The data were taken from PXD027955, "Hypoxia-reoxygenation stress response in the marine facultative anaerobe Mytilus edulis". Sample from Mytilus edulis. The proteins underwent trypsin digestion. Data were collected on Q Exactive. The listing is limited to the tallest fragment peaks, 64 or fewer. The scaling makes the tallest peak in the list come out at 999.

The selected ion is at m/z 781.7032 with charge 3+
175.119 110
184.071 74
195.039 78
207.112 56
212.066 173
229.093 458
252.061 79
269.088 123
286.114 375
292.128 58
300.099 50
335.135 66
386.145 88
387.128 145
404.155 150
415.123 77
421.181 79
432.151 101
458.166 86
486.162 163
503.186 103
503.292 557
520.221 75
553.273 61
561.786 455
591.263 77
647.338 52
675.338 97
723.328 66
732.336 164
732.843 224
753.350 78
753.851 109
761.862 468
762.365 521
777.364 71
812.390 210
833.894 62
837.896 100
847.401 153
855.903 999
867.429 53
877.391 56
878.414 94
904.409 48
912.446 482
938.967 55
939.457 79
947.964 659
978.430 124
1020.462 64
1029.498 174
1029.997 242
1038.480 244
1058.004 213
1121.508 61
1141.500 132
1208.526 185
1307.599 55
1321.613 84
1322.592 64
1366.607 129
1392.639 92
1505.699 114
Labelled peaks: [(175.119, "y1 +R"), (503.292, "y5"), (675.338, "y7 +GD"), (561.786, "y10 2+ +QYR"), (761.862, "y14 2+"), (812.390, "y15 2+ +T"), (855.903, "y16 2+ +S"), (912.446, "y17 2+ +I"), (947.964, "y18 2+ +A"), (1029.498, "y19 2+ +Y"), (1058.004, "y20 2+ +G"), (229.093, "b2 +NN"), (286.114, "b3 +G"), (553.273, "y10-NH3 2+"), (1307.599, "y12-NH3"), (1505.699, "y14-NH3"), (753.350, "y14-NH3 2+"), (938.967, "y18-H2O 2+"), (939.457, "y18-NH3 2+"), (212.066, "b2-NH3"), (269.088, "b3-NH3"), (432.151, "b4-NH3"), (503.186, "b5-NH3"), (292.128, "int. QY"), (335.135, "int. NGY"), (753.851, "y14-NH3 2+ 13C"), (762.365, "y14 2+ 13C"), (1029.997, "y19 2+ 13C")]
Top hit: NNGYAISTPTSDQYRGDGIASR 99%
Modifications: none | Calculated monoisotopic mass: 2342.0887 Da | Mass error: -0.4 ppm | Explained intensity: 67% | Backbone bonds with an ion: 11 of 21 | Protein: 2-oxoisovalerate dehydrogenase subunit alpha (MEDL_18244, A0A8S3R720) | Protein's organism: Mytilus edulis | Neutral mass: 2342.088 Da | Residues the ladder does not order: P9-D12, Q13-R15, G16-D17, G18-S21
Probably co-isolated: VPGTGSWTSVAGQC[+57.0215]R, charge 2, m/z 781.87; its peaks: y5 591.263, y7 777.364, y8 878.414, y13 1366.607